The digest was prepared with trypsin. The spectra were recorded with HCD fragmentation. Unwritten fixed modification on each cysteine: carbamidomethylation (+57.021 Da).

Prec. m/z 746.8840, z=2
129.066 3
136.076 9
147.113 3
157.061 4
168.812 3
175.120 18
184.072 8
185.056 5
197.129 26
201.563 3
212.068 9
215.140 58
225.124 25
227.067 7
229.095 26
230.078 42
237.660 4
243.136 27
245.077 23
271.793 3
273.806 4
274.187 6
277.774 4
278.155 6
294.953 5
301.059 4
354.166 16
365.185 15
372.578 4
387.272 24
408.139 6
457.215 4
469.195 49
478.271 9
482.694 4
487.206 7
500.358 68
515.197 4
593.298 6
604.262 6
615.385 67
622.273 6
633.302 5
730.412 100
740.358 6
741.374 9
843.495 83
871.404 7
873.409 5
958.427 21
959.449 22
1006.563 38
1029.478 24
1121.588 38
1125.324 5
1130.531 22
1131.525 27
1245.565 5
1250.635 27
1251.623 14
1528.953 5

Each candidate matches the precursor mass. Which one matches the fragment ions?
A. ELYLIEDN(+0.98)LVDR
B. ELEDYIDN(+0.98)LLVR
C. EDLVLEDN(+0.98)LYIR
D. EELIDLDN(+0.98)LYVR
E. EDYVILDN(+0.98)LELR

Chosen: B (ELEDYIDN(+0.98)LLVR).

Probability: 99%
Peak annotations:
730.412	y6
843.495	y7
500.358	y4
615.385	y5
215.140	a2
469.195	b4-H2O
1006.563	y8
1121.588	y9
1250.635	y10
243.136	b2
225.124	b2-H2O
387.272	y3
245.077	internal-ED
175.120	y1
354.166	b3-H2O
136.076	Imm-Y
227.067	internal-ED-H2O
487.206	b4
274.187	y2
408.139	internal-EDY